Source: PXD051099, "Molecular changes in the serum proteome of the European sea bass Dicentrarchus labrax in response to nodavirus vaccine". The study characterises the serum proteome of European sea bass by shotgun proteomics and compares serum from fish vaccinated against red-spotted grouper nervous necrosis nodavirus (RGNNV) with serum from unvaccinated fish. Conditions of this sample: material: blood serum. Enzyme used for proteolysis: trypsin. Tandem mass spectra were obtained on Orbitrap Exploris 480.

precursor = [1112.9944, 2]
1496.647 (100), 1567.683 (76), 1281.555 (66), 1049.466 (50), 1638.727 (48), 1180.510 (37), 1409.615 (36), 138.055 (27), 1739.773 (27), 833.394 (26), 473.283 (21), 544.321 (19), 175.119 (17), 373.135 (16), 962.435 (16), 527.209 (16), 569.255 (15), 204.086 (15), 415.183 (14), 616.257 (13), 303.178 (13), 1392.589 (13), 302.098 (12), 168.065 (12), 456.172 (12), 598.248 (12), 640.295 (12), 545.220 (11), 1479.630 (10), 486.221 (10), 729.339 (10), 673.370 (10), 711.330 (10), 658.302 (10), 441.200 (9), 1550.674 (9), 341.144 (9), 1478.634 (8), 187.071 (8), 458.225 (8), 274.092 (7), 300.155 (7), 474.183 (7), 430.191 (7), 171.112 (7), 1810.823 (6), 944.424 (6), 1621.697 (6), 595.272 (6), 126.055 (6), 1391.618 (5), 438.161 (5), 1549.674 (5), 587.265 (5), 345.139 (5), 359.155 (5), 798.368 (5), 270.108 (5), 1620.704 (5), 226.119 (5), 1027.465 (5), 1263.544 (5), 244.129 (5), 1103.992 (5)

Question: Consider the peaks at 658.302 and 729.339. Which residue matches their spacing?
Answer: Difference 71.037, in line with alanine (A) (residue mass 71.037).

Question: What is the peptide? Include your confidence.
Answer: IGEDATAASQTMSEC[Carbamidomethyl]EAGLQR
Reliability: firm

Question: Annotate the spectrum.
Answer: y13+ (1496.647); y14+ (1567.683); y11+ (1281.555); y9+ (1049.466); y15+ (1638.727); y10+ (1180.510); y12+ (1409.615); y16+ (1739.773); y7+ (833.394); y4+ (473.283); y5+ (544.321); y1+ (175.119); internal GEDA (373.135); y8+ (962.435); b6-H2O+ (569.255); b4+ (415.183); y2+ (303.178); b14+ (1392.589); internal GED (302.098); b7-H2O+ (640.295); y13-NH3+ (1479.630); b5+ (486.221); b8+ (729.339); y6+ (673.370); b8-H2O+ (711.330); b7+ (658.302); y14-H2O+ isotope (1550.674); y13-H2O+ (1478.634); internal GE (187.071); a5+ (458.225); b3+ (300.155); b2+ (171.112); y17+ (1810.823); b10+ (944.424); y15-NH3+ (1621.697); y12-H2O+ (1391.618); y14-H2O+ (1549.674); b6+ (587.265); internal DATA (359.155); b9-H2O+ (798.368); y15-H2O+ (1620.704); internal ATA-H2O (226.119); b11-H2O+ (1027.465); b13+ (1263.544); internal ATA (244.129); p-H2O++ (1103.992)

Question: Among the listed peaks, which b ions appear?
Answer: b2, b3, b4, b5, b6, b7, b8, b10, b13 and b14.

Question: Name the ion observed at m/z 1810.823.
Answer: The m/z 1810.823 peak is y17+, meaning the last 17 residues (ATAASQTMSECEAGLQR), charge 1+.

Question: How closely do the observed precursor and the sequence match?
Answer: Calculation gives m/z 1112.9941, hence an error of +0.3 ppm.